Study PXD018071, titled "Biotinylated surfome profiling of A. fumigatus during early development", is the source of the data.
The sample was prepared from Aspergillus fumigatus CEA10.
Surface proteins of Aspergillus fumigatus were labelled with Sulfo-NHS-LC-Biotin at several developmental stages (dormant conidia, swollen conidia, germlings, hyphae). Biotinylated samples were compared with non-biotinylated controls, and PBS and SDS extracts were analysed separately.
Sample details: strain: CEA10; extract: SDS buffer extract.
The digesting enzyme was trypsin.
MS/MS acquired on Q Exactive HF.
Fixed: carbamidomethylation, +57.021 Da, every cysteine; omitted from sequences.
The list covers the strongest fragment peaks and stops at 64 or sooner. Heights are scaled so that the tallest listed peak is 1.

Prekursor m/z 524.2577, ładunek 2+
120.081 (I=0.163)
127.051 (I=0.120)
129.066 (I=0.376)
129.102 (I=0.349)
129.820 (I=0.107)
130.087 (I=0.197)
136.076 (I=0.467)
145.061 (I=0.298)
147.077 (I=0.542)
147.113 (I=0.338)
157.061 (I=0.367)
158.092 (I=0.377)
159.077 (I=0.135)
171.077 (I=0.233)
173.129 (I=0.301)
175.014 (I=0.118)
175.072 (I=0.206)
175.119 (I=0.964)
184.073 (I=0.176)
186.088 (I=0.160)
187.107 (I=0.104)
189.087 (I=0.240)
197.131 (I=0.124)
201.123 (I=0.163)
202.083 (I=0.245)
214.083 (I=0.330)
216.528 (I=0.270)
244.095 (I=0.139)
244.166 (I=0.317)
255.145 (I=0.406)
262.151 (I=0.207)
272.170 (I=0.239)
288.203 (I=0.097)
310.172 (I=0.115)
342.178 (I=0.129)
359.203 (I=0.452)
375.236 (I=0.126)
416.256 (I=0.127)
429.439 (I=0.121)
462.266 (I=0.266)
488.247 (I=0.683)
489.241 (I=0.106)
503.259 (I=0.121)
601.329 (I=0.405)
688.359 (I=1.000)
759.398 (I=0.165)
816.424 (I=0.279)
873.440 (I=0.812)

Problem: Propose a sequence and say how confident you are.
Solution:
1) SSGGASLESPR 99%

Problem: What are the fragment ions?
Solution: 127.051 int. SG-H2O; 129.066 int. GA; 145.061 int. SG; 147.077 a2; 157.061 b2-H2O; 158.092 y1-NH3; 159.077 int. AS; 173.129 int. SL-CO; 175.072 b2; 175.119 y1; 184.073 int. SGG-H2O; 186.088 int. GGA; 201.123 int. SL; 202.083 int. SGG; 214.083 b3-H2O; 255.145 y2-NH3; 272.170 y2; 342.178 y3-NH3; 359.203 y3; 488.247 y4; 601.329 y5; 688.359 y6; 759.398 y7; 816.424 y8; 873.440 y9

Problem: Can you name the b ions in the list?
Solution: b2.

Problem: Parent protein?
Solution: SH3 domain-containing protein (KXV57_007035, A0A9P8ST15), residues 824 to 834.